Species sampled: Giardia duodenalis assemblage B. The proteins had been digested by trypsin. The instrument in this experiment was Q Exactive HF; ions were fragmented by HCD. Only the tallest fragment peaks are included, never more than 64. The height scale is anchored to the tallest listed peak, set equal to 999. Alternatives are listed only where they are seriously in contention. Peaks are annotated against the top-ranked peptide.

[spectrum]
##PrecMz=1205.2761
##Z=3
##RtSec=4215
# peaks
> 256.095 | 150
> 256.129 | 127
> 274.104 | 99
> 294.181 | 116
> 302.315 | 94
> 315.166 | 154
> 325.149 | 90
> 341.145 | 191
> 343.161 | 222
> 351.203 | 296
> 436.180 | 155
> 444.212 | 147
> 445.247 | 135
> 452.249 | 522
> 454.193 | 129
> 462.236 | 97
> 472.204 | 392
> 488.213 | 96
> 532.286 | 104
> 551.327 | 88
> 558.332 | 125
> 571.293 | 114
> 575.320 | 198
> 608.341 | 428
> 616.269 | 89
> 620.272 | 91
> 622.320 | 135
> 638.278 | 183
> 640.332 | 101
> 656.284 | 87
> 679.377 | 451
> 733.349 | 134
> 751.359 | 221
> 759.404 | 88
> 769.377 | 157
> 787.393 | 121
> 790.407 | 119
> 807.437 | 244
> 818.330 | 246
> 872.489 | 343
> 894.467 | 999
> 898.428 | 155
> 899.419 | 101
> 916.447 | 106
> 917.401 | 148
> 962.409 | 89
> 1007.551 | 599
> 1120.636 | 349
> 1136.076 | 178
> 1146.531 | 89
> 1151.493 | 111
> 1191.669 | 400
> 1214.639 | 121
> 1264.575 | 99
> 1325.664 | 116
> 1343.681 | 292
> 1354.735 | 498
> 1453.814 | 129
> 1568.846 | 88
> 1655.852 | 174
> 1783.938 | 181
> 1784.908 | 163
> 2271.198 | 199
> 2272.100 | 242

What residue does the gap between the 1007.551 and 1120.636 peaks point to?
Subtraction gives 113.085, which matches the residue mass of leucine or isoleucine (L/I) (113.084).

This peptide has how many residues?
It has 35 residues.

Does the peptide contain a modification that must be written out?
Reportable modification: yes; acetylation on the N-terminus.

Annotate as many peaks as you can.
mz,ion
256.095,b3-H2O
256.129,GPT internal
274.104,b3
294.181,y2
315.166,ISN internal
341.145,PEN internal
343.161,SGPT internal
351.203,y3
444.212,a5
445.247,PSIF internal
452.249,y4
454.193,b5-H2O
462.236,FISN internal
472.204,b5
488.213,PENF internal
551.327,y5
558.332,PSIFI internal
608.341,y6
616.269,PENFGA internal
638.278,b7-H2O
656.284,b7
679.377,y7
751.359,b8-H2O
769.377,b8
790.407,y8-NH3
807.437,y8
894.467,y9
898.428,b9-H2O
916.447,b9
1007.551,y10
1120.636,y11
1136.076,y22 2+
1191.669,y12
1325.664,b13-H2O
1343.681,b13
1354.735,y13
1453.814,y14
1568.846,y15
1655.852,y16
1783.938,y18

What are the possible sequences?
(ac)-SSGPTPSIFISNIPENFGASDVYALLSQAGVTGFK
Probability: 99%
Could also be: none in contention

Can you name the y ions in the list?
y2, y3, y4, y5, y6, y7, y8, y9, y10, y11, y12, y13, y14, y15, y16, y18 and y22.

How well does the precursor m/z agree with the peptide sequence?
Theoretical m/z 1205.2735; mass error +2.1 ppm.

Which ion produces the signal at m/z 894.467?
The m/z 894.467 peak is y9, meaning the last 9 residues (SQAGVTGFK), charge 1+.